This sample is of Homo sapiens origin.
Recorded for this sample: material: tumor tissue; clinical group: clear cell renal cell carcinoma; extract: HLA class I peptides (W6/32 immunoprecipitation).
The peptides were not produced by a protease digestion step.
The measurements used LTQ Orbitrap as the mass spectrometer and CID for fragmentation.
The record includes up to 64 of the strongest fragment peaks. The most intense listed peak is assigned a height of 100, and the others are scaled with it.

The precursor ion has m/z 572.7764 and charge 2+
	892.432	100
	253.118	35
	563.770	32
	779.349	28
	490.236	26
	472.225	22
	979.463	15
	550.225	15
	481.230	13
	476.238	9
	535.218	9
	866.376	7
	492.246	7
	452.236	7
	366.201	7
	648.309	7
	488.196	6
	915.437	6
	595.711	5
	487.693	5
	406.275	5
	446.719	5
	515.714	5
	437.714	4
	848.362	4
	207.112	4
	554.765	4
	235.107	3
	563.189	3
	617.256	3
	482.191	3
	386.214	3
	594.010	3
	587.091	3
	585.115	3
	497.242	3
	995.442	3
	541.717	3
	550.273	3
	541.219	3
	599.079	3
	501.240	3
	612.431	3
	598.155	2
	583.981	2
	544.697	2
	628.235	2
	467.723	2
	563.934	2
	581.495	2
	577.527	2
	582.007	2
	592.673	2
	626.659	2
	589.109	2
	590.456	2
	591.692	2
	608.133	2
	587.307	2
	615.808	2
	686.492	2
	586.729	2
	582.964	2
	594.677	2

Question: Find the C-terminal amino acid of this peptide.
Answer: F, that is, phenylalanine.

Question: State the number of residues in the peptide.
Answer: Peptide length = 9 residues.

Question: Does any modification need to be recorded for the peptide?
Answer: Nope.

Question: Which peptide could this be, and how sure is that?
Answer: TQRDFMLSF
P(correct): 99%
Not ruled out: nothing close

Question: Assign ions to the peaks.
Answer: 235.107 (y(2)-18), 253.118 (y(2)), 366.201 (y(3)), 386.214 (b(3)), 437.714 (b(7)-18^2), 446.719 (b(7)^2), 481.230 (b(8)-18^2), 490.236 (b(8)^2), 497.242 (y(4)), 501.240 (b(4)), 563.770 (parent-18^2), 648.309 (b(5)), 779.349 (b(6)), 892.432 (b(7)), 915.437 (y(7)), 979.463 (b(8))

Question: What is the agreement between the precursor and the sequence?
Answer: Referenced to the computed m/z of 572.7764, the error is 0.0 ppm.

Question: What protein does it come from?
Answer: SWI/SNF-related matrix-associated actin-dependent regulator of chromatin subfamily D member 2 (SMARCD2, Q92925), residues 452 to 460.

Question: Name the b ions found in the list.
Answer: b3, b4, b5, b6, b7 and b8.